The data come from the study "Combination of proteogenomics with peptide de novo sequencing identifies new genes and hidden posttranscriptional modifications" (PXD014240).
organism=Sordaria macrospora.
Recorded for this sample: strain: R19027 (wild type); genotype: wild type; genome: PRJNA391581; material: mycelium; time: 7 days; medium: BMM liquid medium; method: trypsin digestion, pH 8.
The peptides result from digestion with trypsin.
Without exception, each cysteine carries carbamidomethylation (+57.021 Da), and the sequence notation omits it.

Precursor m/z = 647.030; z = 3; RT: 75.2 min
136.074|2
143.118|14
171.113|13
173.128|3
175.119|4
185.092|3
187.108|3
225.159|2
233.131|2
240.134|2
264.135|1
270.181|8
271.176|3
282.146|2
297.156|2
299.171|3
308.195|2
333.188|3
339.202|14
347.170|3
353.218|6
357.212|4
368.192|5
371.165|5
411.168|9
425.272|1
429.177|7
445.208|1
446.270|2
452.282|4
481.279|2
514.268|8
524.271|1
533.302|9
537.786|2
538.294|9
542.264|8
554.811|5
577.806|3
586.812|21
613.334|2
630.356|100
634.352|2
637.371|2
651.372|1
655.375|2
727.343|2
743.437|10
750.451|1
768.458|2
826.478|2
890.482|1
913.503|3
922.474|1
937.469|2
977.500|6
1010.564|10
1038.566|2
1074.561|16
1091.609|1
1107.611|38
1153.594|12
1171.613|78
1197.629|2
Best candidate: GIVSIGGALPPSM[Oxidation]IPSISAR
Estimated confidence: 99%
Alternatives: none in contention
Monoisotopic mass: 1938.0608 Da
Matched intensity: 79%
Backbone bonds with an ion: 14 of 19
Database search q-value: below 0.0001
Neutral mass: 1938.068 Da
Peak identities:
  175.119 y1
  333.188 y3
  446.270 y4
  533.302 y5
  630.356 y6
  743.437 y7
  890.482 y8
  977.500 y9
  1074.561 y10
  537.786 y10(2+)
  1171.613 y11
  171.113 b2
  270.181 b3
  357.212 b4
  655.375 b8
  768.458 b9
  613.334 y6-NH3
  826.478 y8-CH4SO
  913.503 y9-CH4SO
  1010.564 y10-CH4SO
  1107.611 y11-CH4SO
  1153.594 y11-H2O
  339.202 b4-H2O
  452.282 b5-H2O
  637.371 b8-H2O
  750.451 b9-H2O
  143.118 a2
  185.092 int PS
  187.108 int VS
  264.135 int PPS-H2O
  282.146 int PPS
  299.171 int IGGA
  308.195 int LPP
  429.177 int PPSM[Oxidation]
  445.208 int PSM[Oxidation]I
  542.264 int PPSM[Oxidation]I